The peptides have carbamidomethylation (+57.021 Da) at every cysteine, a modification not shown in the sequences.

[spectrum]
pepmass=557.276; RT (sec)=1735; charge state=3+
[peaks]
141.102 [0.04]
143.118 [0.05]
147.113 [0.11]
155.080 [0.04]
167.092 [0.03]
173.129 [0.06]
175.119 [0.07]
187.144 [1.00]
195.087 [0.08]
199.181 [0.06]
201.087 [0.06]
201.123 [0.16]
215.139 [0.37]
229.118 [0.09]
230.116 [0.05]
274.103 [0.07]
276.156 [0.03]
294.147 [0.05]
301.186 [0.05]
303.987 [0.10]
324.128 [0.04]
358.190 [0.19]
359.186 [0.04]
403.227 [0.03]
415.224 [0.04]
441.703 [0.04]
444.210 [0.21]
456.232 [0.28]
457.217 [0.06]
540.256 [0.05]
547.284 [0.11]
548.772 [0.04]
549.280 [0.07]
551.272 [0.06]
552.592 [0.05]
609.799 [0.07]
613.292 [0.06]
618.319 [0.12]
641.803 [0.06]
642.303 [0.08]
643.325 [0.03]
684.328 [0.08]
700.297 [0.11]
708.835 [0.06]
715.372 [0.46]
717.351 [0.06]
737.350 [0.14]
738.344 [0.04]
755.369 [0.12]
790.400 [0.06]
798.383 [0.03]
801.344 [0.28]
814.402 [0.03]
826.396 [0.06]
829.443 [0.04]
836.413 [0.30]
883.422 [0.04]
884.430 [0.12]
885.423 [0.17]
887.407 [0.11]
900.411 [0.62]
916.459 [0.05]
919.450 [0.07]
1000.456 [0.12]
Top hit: APASGASAAAAEPAGSVER
Estimated probability: 0.99
Runners-up: none found
Modifications: none
Molecular formula: C68H112N22O27
Calculated monoisotopic mass: 1668.8067 Da
Cleavages seen: 9 of 18
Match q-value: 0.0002
From protein: E3 ubiquitin-protein ligase RNF213 (LOC509283, A0A3Q1LV49)
Taxon: Bos taurus
Observed mass: 1668.806 Da
Peak labels:
- y_1, 175.119
- y_3, 403.227
- y_5, 547.284
- y_6, 618.319
- y_7, 715.372
- y_7²⁺, 358.190
- b_8, 613.292
- b_9, 684.328
- b_10, 755.369
- b_11, 826.396
- b_10-H2O, 737.350
- a_2, 141.102
- p-H2O³⁺, 551.272

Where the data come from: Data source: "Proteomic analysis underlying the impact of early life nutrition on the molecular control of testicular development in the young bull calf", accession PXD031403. The origin of the sample is Bos taurus. Experimental condition: material: testes parenchyma. Digestion: trypsin. These are HCD spectra acquired on Q Exactive.